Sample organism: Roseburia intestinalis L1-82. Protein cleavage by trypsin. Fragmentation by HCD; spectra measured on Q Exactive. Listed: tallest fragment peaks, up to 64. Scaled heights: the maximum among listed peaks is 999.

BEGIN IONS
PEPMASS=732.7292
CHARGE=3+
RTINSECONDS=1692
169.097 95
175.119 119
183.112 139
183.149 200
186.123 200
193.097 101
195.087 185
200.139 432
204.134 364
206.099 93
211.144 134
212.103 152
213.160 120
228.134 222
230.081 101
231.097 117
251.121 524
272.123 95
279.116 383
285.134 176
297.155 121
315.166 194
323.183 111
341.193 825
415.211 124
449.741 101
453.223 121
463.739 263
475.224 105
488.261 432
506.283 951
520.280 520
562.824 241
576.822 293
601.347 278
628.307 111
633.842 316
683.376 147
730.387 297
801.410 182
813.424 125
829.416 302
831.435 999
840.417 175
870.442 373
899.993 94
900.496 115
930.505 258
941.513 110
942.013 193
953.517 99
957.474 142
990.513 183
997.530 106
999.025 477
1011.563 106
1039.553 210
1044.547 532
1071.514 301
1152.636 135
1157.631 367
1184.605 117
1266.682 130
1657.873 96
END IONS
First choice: AKDTERQPILNVTEIFHGK
Chance of being right: 99%
Mods: none
Formula: C97H158N28O30
Precursor error: -1.9 ppm
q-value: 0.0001
Species: Roseburia intestinalis
Order not shown by the fragments: A1-K2, T4-Q7, G18-K19
Labelled peaks: y_2 204.134, y_3 341.193, y_4 488.261, y_5 601.347, y_6 730.387, y_7 831.435, y_8 930.505, y_9 1044.547, y_10 1157.631, y_16^2 941.513, y_17^2 999.025, b_2 200.139, b_3 315.166, b_7 829.416, b_7^2 415.211, b_8^2 463.739, b_9 1039.553, b_9^2 520.280, b_10 1152.636, b_10^2 576.822, b_11 1266.682, b_11^2 633.842, b_12^2 683.376, y_2-H2O 186.123, y_3-H2O 323.183, y_7-H2O 813.424, y_17-NH3^2 990.513, b_2-NH3 183.112, b_3-H2O 297.155, a_9 1011.563, internal-PI-CO 183.149, internal-HG 195.087, internal-PI 211.144, internal-LN 228.134, internal-TE 231.097, internal-FH 285.134, y_16^2 iso1 942.013